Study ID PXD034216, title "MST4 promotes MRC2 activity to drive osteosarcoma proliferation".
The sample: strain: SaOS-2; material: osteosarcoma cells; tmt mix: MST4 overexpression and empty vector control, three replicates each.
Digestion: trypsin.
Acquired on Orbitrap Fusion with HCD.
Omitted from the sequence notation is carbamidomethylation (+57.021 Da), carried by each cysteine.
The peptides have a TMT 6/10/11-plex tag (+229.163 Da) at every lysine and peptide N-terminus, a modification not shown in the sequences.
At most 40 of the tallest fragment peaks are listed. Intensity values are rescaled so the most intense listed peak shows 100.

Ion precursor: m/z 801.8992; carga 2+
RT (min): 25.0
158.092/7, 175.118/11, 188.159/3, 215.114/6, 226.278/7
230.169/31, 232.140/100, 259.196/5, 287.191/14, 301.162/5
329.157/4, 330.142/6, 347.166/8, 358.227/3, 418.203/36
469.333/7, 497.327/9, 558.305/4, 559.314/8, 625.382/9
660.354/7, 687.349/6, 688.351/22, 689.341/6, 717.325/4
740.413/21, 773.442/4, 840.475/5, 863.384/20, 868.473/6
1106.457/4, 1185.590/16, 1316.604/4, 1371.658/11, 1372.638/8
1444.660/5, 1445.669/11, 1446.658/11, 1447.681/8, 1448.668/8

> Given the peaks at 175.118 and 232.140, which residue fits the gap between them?
Peak-to-peak difference 57.022; matches glycine (G), residue mass 57.021.

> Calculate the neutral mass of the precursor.
That works out to 1601.784 Da: (m/z − 1.00728) × 2.

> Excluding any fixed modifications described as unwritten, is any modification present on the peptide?
Yes, this peptide has deamidation on N12.

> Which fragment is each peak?
y(1) 175.118; y(2) 232.140; y(3) 347.166; y(4) 418.203; y(9) 863.384; y(13) 1316.604; b(1) 287.191; b(3) 497.327; b(4) 625.382; b(5) 740.413; b(7) 868.473; b(10) 1185.590; b(12) 1371.658; y(1)-NH3 158.092; y(2)-NH3 215.114; y(3)-H2O 329.157; y(3)-NH3 330.142; a(1) 259.196; a(3) 469.333; a(7) 840.475; whole tag 230.169

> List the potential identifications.
- GPLQDGATTDAN[Deamidated]GR: near certain

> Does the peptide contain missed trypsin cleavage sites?
No site was missed.

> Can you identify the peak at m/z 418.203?
You are looking at y(4) at m/z 418.203, which corresponds to the last 4 residues (ANGR), charge 1+.

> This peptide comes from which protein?
[F-actin]-monooxygenase MICAL3 (MICAL3, Q7RTP6), residues 843 to 856.